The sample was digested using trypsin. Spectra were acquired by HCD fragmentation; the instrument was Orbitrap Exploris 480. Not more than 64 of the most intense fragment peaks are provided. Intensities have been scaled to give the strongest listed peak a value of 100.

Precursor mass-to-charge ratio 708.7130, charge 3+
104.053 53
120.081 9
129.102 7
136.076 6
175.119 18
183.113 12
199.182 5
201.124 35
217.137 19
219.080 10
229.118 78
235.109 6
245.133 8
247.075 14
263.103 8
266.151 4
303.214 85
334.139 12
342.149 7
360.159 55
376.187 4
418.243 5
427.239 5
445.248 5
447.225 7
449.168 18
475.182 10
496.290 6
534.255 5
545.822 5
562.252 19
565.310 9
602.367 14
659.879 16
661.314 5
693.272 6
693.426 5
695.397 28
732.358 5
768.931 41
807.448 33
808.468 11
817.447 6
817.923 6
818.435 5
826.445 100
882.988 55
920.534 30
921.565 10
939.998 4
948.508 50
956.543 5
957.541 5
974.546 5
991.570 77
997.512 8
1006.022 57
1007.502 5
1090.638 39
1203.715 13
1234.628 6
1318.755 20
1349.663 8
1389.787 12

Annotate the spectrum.
175.119 y1 | 303.214 y2 | 418.243 y3 | 565.310 y4 | 807.448 y6 | 920.534 y7 | 991.570 y8 | 496.290 y8 2+ | 1090.638 y9 | 545.822 y9 2+ | 1203.715 y10 | 602.367 y10 2+ | 1318.755 y11 | 659.879 y11 2+ | 1389.787 y12 | 695.397 y12 2+ | 768.931 y13 2+ | 826.445 y14 2+ | 882.988 y15 2+ | 948.508 y16 2+ | 1006.022 y17 2+ | 229.118 b2 | 360.159 b3 | 974.546 y8-NH3 | 817.447 y14-H2O 2+ | 939.998 y16-NH3 2+ | 997.512 y17-NH3 2+ | 342.149 b3-H2O | 201.124 a2 | 217.137 int(ML-CO) | 219.080 int(DM-CO) | 235.109 int(DF-CO) | 245.133 int(ML) | 247.075 int(DM) | 263.103 int(DF) | 334.139 int(DFA) | 376.187 int(LDF) | 447.225 int(LDFA) | 449.168 int(DFAD) | 104.053 M immonium | 120.081 F immonium

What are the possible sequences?
1) IDMLDFADLVAINKFDKR [99%]

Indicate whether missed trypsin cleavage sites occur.
2, located after K14 and K17.